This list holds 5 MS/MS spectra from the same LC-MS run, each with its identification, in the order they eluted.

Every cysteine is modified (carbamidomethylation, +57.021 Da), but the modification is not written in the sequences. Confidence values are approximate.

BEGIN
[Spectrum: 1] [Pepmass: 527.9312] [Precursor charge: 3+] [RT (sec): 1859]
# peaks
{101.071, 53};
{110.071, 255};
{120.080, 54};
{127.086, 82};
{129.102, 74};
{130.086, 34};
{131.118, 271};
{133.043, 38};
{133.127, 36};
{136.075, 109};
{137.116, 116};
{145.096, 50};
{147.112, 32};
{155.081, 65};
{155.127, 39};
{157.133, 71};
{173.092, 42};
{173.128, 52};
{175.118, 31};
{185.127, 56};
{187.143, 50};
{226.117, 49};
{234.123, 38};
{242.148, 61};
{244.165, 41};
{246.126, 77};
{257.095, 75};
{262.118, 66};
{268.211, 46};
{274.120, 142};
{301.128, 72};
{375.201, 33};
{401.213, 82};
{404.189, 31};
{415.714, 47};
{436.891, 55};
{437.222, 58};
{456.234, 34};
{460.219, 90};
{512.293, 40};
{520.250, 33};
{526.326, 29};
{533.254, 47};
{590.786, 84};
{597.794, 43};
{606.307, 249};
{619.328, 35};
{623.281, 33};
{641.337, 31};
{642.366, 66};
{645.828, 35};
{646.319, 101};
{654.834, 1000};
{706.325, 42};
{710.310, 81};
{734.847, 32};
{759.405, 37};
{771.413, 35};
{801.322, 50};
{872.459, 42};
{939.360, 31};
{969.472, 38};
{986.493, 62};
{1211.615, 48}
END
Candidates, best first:
1) ICPPQNTENQRPK, 99%
Fragment assignments:
| m/z | ion |
|---|---|
| 147.11 | y1 |
| 244.17 | y2 |
| 642.37 | y5 |
| 771.41 | y6 |
| 872.46 | y7 |
| 986.49 | y8 |
| 1211.62 | y10 |
| 606.31 | y10²⁺ |
| 654.83 | y11²⁺ |
| 436.89 | y11³⁺ |
| 734.85 | y12²⁺ |
| 274.12 | b2 |
| 129.10 | y1-H2O |
| 130.09 | y1-NH3 |
| 969.47 | y8-NH3 |
| 597.79 | y10-NH3²⁺ |
| 645.83 | y11-H2O²⁺ |
| 646.32 | y11-NH3²⁺ |
| 246.13 | a2 |
| 226.12 | PQ internal |
| 101.07 | immonium Q |
| 133.04 | immonium C(cam) |
| 437.22 | y11³⁺ M+1 |

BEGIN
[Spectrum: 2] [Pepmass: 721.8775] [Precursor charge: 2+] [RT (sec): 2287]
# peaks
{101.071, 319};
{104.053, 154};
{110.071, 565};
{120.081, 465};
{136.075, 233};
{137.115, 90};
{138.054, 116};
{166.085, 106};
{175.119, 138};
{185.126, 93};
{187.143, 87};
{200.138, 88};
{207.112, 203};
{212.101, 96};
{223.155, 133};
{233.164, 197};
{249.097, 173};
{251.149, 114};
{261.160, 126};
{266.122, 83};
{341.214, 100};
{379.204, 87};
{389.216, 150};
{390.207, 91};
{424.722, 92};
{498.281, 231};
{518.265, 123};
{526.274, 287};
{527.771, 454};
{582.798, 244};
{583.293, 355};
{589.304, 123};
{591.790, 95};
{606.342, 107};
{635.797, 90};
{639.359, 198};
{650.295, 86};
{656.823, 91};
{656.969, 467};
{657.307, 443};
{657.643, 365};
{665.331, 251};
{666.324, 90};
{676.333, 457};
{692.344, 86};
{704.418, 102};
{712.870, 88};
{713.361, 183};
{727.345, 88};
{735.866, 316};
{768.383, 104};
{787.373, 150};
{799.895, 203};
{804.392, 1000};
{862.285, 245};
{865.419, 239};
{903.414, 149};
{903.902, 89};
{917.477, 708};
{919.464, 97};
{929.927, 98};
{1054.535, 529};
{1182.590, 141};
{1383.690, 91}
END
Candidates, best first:
1) IFQHIQSAQSQR, 99%
Fragment assignments:
| m/z | ion |
|---|---|
| 175.12 | y1 |
| 390.21 | y3 |
| 518.27 | y4 |
| 589.30 | y5 |
| 676.33 | y6 |
| 804.39 | y7 |
| 917.48 | y8 |
| 1054.54 | y9 |
| 527.77 | y9²⁺ |
| 1182.59 | y10 |
| 665.33 | y11²⁺ |
| 261.16 | b2 |
| 389.22 | b3 |
| 526.27 | b4 |
| 639.36 | b5 |
| 787.37 | y7-NH3 |
| 582.80 | y10-H2O²⁺ |
| 656.82 | y11-NH3²⁺ |
| 233.16 | a2 |
| 498.28 | a4 |
| 712.87 | precursor-H2O²⁺ |
| 713.36 | precursor-NH3²⁺ |
| 223.16 | HI-CO internal |
| 251.15 | HI internal |
| 266.12 | QH internal |
| 379.20 | QHI internal |
| 101.07 | immonium Q |
| 110.07 | immonium H |
| 120.08 | immonium F |

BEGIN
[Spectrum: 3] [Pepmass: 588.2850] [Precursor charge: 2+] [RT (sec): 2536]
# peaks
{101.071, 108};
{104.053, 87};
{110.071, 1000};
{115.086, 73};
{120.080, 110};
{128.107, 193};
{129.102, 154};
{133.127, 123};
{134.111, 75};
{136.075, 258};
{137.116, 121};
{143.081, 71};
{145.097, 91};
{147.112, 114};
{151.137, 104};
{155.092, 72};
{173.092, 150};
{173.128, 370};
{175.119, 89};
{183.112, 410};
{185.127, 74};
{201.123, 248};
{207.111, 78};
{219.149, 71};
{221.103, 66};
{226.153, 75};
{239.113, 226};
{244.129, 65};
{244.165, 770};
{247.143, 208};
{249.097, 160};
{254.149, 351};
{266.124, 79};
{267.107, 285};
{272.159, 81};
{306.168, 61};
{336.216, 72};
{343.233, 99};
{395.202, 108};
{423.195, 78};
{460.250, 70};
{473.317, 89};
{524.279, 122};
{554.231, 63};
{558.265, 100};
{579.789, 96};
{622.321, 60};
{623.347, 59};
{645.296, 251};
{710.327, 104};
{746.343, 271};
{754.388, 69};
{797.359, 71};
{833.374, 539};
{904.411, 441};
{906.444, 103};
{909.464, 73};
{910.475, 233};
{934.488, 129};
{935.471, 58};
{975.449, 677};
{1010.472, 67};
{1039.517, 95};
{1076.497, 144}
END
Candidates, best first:
1) VTAASTSYYGR, 99%
Fragment assignments:
| m/z | ion |
|---|---|
| 175.12 | y1 |
| 395.20 | y3 |
| 558.27 | y4 |
| 645.30 | y5 |
| 746.34 | y6 |
| 833.37 | y7 |
| 904.41 | y8 |
| 975.45 | y9 |
| 1076.50 | y10 |
| 201.12 | b2 |
| 272.16 | b3 |
| 183.11 | b2-H2O |
| 254.15 | b3-H2O |
| 173.13 | a2 |
| 244.17 | a3 |
| 115.09 | AA-CO internal |
| 143.08 | AA internal |
| 145.10 | TA-CO internal |
| 173.09 | TA internal |
| 244.13 | TAA internal |
| 136.08 | immonium Y |

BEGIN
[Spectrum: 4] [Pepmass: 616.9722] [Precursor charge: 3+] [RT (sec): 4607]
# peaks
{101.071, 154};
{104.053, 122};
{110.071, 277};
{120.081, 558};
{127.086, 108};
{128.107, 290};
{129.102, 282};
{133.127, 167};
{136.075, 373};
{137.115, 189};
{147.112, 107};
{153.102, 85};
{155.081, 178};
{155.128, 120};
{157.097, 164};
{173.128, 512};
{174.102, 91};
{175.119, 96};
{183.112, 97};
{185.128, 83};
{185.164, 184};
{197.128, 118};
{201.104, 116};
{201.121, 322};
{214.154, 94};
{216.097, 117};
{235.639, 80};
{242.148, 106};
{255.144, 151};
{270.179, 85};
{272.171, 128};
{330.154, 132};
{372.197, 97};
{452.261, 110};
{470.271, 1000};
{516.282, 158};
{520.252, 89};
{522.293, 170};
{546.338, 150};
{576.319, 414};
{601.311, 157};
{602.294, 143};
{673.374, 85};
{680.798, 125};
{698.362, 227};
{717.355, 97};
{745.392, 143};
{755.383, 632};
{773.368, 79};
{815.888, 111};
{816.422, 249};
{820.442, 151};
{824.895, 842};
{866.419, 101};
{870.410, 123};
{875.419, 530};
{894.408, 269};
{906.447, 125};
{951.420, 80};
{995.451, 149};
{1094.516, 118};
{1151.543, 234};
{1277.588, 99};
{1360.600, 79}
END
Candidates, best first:
1) VTSQRPFYDGPMPTPR, 99%
Fragment assignments:
| m/z | ion |
|---|---|
| 175.12 | y1 |
| 272.17 | y2 |
| 470.27 | y4 |
| 235.64 | y4²⁺ |
| 601.31 | y5 |
| 698.36 | y6 |
| 755.38 | y7 |
| 870.41 | y8 |
| 1277.59 | y11 |
| 717.36 | y12²⁺ |
| 824.90 | y14²⁺ |
| 875.42 | y15²⁺ |
| 201.12 | b2 |
| 1094.52 | b9 |
| 1151.54 | b10 |
| 255.14 | y2-NH3 |
| 452.26 | y4-H2O |
| 815.89 | y14-H2O²⁺ |
| 866.42 | y15-H2O²⁺ |
| 183.11 | b2-H2O |
| 173.13 | a2 |
| 127.09 | GP-CO internal |
| 155.08 | GP internal |
| 216.10 | SQ internal |
| 372.20 | SQR internal |
| 101.07 | immonium Q |
| 104.05 | immonium M |
| 120.08 | immonium F |
| 136.08 | immonium Y |

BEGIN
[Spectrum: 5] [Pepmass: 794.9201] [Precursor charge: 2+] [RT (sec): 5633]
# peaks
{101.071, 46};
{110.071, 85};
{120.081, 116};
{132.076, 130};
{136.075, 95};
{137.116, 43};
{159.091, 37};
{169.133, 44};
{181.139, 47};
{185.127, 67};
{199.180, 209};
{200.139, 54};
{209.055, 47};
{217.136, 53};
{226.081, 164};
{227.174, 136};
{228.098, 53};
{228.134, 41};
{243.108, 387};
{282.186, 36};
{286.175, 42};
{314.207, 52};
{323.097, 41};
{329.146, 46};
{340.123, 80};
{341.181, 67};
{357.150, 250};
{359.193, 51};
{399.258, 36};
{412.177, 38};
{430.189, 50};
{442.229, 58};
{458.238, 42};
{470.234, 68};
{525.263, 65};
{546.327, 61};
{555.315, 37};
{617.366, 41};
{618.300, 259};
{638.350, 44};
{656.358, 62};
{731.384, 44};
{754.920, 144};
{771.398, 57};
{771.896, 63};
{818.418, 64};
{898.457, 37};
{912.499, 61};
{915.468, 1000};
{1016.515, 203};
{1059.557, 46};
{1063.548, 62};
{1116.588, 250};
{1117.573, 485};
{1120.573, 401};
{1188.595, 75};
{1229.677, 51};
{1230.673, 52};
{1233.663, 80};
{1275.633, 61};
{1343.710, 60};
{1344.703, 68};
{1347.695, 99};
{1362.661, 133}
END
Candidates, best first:
1) LLSSATTPSLPMSAGR, 99%
Fragment assignments:
| m/z | ion |
|---|---|
| 618.30 | y6 |
| 731.38 | y7 |
| 818.42 | y8 |
| 915.47 | y9 |
| 458.24 | y9²⁺ |
| 1016.52 | y10 |
| 1117.57 | y11 |
| 1188.60 | y12 |
| 1275.63 | y13 |
| 1362.66 | y14 |
| 227.17 | b2 |
| 314.21 | b3 |
| 555.32 | b6-H2O |
| 656.36 | b7-H2O |
| 199.18 | a2 |
| 359.19 | LSSA internal |

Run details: Organism of origin: Homo sapiens. Sample conditions: material: cultured cells; method: SILAC triplex (light, medium, heavy), Q Exactive HCD DDA; mixed cell types: embryonic stem cells, embryonic stem cell-derived MSC, bone marrow-derived MSC; extract: nuclear protein fraction; fraction: 12. For these spectra the fragmentation method was HCD.